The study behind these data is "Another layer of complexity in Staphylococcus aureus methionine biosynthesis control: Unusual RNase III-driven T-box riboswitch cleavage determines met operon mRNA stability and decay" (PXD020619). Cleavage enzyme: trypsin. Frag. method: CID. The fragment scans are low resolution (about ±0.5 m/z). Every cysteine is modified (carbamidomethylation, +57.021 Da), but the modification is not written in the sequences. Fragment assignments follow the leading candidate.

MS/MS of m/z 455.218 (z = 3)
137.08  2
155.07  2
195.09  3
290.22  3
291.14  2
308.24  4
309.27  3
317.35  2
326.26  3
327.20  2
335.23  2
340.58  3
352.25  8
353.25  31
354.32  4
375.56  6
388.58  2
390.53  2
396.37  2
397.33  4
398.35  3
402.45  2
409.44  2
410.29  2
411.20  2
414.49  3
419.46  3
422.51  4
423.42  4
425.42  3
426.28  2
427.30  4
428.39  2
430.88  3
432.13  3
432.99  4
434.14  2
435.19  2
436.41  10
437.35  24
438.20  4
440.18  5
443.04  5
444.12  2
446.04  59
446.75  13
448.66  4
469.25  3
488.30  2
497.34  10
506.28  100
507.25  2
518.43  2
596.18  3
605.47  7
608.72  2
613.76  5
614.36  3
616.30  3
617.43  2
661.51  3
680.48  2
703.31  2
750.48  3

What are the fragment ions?
y3 +PTK[Label:13C(6)15N(2)] 353.25, y6 +GK[Label:13C(6)15N(2)]D 661.51, b2 +HG 195.09, b5 +GGC 469.25, b6 +F 616.30, b7 +S 703.31, b10(2+) +GK[Label:13C(6)15N(2)]D 506.28, b10-H2O(2+) 497.34, y3+i 354.32

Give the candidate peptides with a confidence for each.
HGGGCFSGK[Label:13C(6)15N(2)]DPTK[Label:13C(6)15N(2)]
Estimated probability: 0.99

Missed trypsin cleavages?
No missed sites.

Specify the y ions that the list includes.
y3 and y6.

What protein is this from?
S-adenosylmethionine synthase (metK, A6QHX0), residues 271 to 283.